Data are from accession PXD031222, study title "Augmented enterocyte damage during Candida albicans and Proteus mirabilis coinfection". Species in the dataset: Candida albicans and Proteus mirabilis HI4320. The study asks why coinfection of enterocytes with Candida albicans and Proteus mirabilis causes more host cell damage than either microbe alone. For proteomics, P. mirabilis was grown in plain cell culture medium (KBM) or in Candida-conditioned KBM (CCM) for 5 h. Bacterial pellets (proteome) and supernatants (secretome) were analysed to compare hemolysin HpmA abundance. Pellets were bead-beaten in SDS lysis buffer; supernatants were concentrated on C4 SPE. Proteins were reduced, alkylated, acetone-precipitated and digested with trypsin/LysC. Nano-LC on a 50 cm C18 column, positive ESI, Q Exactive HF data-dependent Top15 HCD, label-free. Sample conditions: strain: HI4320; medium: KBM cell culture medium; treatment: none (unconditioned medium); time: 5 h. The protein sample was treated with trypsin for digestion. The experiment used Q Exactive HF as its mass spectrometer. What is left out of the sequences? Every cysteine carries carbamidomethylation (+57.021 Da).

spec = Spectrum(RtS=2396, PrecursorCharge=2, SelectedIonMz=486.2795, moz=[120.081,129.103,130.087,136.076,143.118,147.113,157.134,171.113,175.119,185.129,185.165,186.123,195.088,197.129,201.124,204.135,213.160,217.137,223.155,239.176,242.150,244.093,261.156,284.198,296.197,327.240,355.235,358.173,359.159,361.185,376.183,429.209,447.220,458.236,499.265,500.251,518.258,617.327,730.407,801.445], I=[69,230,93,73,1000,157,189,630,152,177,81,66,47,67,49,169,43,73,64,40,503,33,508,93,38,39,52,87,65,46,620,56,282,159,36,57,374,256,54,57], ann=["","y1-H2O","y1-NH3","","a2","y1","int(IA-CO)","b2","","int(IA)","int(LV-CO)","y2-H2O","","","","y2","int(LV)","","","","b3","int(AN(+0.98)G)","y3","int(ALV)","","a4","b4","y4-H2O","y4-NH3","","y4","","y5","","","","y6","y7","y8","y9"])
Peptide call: GIALVAAN(+0.98)GGK
Certainty: very strong
Calculated mass: 970.5447 Da
Error: -0.3 ppm
Bond coverage: 9 of 10
Protein: Probable alcohol dehydrogenase (PMI0657, B4ESZ6)
Neutral mass: 970.544 Da
Residues the ladder does not order: G1-I2